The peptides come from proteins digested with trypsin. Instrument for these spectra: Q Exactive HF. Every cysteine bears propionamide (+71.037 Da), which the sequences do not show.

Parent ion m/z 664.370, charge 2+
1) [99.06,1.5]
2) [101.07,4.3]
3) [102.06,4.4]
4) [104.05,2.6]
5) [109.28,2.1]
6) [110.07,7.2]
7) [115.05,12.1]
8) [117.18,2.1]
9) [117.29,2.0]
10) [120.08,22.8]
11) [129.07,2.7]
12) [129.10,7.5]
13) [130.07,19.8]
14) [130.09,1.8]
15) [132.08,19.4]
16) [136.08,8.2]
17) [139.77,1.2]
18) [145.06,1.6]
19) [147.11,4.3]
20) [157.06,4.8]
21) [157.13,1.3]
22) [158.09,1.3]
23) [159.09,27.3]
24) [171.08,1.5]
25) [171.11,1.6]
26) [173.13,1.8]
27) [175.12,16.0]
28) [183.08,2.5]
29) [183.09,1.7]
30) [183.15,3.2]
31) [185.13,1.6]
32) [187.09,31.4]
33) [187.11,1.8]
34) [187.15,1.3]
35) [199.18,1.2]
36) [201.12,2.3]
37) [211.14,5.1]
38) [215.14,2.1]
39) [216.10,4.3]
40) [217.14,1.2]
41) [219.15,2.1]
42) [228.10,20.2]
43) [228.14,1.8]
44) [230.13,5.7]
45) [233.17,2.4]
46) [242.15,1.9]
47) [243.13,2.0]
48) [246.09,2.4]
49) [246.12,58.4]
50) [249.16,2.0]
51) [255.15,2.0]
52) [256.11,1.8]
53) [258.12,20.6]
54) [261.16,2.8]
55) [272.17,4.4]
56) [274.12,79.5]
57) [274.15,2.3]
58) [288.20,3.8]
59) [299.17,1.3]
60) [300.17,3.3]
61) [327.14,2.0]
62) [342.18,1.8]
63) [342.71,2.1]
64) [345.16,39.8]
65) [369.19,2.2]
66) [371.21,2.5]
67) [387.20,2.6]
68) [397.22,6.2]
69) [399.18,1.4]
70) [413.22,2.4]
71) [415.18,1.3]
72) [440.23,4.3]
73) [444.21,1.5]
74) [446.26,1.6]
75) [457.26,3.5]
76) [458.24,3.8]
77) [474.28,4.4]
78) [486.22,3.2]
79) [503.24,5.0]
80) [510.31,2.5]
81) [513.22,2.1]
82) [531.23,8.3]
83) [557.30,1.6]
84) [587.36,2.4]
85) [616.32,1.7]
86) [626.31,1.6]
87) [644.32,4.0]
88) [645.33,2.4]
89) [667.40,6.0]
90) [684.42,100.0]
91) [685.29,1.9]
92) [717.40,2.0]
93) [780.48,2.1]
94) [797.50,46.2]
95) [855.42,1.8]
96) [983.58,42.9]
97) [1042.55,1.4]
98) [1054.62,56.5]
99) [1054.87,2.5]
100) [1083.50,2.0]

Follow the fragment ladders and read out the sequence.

The precursor sits at m/z 664.370 with charge 2+, so the neutral mass is 1326.725 Da.

y series (read from the C-terminus; start 19.018, water plus a proton):
y1 175.12: +156.10 = R
y2 288.20: +113.08 = L/I
y3 474.28: +186.08 = W
y4 587.36: +113.08 = L/I
y5 684.42: +97.06 = P
y6 797.50: +113.08 = L/I
y7 983.58: +186.08 = W
y8 1054.62: +71.04 = A
From the end of the y ladder to the whole peptide (MH+): 273.11 = maybe C(+71.04) + V, or S + W; order not shown

b ions read from the N-terminal end; the starting point is a proton (1.007):
b2 274.12: +273.11 = maybe C(+71.04) + V, or S + W; order not shown
b3 345.16: +71.04 = A
b4 531.23: +186.07 = W
b5 644.32: +113.09 = L/I

Combined: (273.11 Da)AWLPLWLR. These steps give only the mass of each gap. Mass does not tell L from I, so L stands for either.

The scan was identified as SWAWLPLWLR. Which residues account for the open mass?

- SW: calculated 273.111, observed 273.11
Total: 1326.724 Da calculated, 1326.725 Da from the precursor.

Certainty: 99%
Annotated peaks: 684.42 y5+; 274.12 b2+; 246.12 a2+; 1054.62 y8+; 797.50 y6+; 983.58 y7+; 345.16 b3+; 159.09 imm W; 258.12 int(WA); 175.12 y1+; 531.23 b4+; 397.22 int(WLP); 667.40 y5-NH3+; 230.13 int(WA-CO); 211.14 int(LP); 503.24 a4+; 272.17 int(WL-CO); 474.28 y3+; 644.32 b5+; 288.20 y2+; 457.26 y3-NH3+; 300.17 int(WL); 183.15 int(LP-CO); 371.21 int(AWL); 587.36 y4+; 513.22 b4-H2O+; 342.71 y5++; 327.14 b3-H2O+; 256.11 b2-H2O+; 158.09 y1-NH3+